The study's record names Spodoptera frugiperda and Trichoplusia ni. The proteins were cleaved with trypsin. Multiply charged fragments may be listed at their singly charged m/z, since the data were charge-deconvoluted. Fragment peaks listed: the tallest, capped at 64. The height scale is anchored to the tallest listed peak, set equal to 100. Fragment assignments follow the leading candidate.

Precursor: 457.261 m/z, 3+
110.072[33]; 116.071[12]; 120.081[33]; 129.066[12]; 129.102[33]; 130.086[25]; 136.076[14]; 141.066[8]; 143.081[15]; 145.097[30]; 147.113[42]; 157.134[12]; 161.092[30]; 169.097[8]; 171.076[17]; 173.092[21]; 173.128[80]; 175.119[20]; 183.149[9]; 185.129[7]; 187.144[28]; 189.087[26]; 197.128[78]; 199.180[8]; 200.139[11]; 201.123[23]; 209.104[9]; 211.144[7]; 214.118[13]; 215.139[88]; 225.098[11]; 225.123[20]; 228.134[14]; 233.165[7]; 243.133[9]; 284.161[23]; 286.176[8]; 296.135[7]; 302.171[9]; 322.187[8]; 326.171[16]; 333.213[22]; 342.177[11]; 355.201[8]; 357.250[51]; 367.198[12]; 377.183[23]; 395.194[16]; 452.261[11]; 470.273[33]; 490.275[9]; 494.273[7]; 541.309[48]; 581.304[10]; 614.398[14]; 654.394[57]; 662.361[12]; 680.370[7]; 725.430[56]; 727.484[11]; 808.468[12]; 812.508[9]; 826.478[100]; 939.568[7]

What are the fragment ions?
147.113 y1, 333.213 y3, 470.273 y4, 541.309 y5, 654.394 y6, 725.430 y7, 826.478 y8, 939.568 y9, 243.133 b2, 129.102 y1-H2O, 130.086 y1-NH3, 452.261 y4-H2O, 808.468 y8-H2O, 225.123 b2-H2O, 326.171 b3-H2O, 215.139 a2, 145.097 TA-CO internal, 157.134 AL-CO internal, 161.092 TS-CO internal, 171.076 TS-H2O internal, 173.092 TA internal, 173.128 SI-CO internal, 185.129 AL internal, 189.087 TS internal, 201.123 SI internal, 209.104 AH internal, 225.098 HS internal, 284.161 LTS-H2O internal, 286.176 ITA internal, 296.135 AHS internal, 302.171 LTS internal, 322.187 LAH internal, 110.072 Imm-H

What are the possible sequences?
ELTSITALAHSVK - secure, 99%

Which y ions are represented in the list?
y1, y3, y4, y5, y6, y7, y8 and y9.

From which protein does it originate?
Cytochrome c oxidase assembly protein COX15 homolog (LOC118276341, A0A9R0ER83, Spodoptera frugiperda), residues 271 to 283 (shared; other genes: 1).